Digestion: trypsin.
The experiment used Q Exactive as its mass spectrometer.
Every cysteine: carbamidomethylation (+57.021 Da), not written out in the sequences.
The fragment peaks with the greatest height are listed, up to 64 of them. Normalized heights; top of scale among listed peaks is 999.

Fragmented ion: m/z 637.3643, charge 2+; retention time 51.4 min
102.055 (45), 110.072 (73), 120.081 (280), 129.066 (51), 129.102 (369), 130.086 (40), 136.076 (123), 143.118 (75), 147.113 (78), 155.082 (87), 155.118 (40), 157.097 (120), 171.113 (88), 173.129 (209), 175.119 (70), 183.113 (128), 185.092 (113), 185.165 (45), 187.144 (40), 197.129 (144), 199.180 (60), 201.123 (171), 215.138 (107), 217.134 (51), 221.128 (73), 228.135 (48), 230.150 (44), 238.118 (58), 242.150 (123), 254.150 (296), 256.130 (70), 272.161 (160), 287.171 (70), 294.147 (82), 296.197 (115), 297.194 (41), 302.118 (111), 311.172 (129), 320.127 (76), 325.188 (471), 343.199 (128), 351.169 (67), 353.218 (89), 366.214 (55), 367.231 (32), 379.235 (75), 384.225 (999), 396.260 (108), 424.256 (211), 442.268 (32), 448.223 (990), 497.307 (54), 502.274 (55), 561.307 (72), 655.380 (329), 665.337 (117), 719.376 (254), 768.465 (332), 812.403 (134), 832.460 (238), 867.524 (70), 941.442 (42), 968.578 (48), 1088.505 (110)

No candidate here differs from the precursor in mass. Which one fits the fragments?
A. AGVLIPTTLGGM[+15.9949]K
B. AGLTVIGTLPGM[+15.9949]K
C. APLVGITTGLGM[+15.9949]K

Selected: B, AGLTVIGTLPGM[+15.9949]K. Number of matched b and y ions: 5 for A, 11 for B and 3 for C.

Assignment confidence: 0.99
Assigned peaks: 147.113 [y1]; 294.147 [y2]; 351.169 [y3]; 448.223 [y4]; 561.307 [y5]; 719.376 [y7]; 832.460 [y8]; 129.066 [b2]; 242.150 [b3]; 343.199 [b4]; 442.268 [b5]; 129.102 [y1-H2O]; 130.086 [y1-NH3]; 230.150 [y2-CH4SO]; 287.171 [y3-CH4SO]; 384.225 [y4-CH4SO]; 497.307 [y5-CH4SO]; 655.380 [y7-CH4SO]; 768.465 [y8-CH4SO]; 968.578 [y10-CH4SO]; 325.188 [b4-H2O]; 424.256 [b5-H2O]; 254.150 [internal-GLT-H2O]; 272.161 [internal-GLT]; 302.118 [internal-PGM[+15.9949]]